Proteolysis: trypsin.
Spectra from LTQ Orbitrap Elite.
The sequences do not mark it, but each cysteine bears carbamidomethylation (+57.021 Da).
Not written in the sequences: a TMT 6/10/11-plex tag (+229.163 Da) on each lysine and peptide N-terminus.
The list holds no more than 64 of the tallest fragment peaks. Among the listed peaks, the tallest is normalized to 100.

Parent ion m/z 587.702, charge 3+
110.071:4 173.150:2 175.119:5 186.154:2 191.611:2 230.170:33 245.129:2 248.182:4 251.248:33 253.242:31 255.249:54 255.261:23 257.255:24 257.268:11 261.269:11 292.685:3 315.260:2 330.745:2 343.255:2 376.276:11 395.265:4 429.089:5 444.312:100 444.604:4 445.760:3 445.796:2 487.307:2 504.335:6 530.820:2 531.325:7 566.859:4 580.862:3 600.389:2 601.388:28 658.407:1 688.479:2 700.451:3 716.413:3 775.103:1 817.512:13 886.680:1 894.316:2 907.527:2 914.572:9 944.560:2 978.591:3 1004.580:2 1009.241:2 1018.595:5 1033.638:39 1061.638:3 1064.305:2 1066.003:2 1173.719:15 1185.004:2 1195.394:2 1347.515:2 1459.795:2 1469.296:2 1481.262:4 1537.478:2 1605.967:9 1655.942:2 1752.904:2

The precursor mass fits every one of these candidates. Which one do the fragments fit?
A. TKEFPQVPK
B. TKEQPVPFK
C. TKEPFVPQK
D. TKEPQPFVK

C - TKEPFVPQK. b and y ions with a match: 7 for A, 4 for B, 10 for C and 5 for D.

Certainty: confident, 99%
Assignments:
230.170  cleaved tag
292.685  y(3)-NH3^2
376.276  y(1)
487.307  y(2)-NH3
504.335  y(2)
531.325  b(5)^2
580.862  b(6)^2
601.388  y(3)
688.479  b(2)
700.451  y(4)
817.512  b(3)
914.572  b(4)
1061.638  b(5)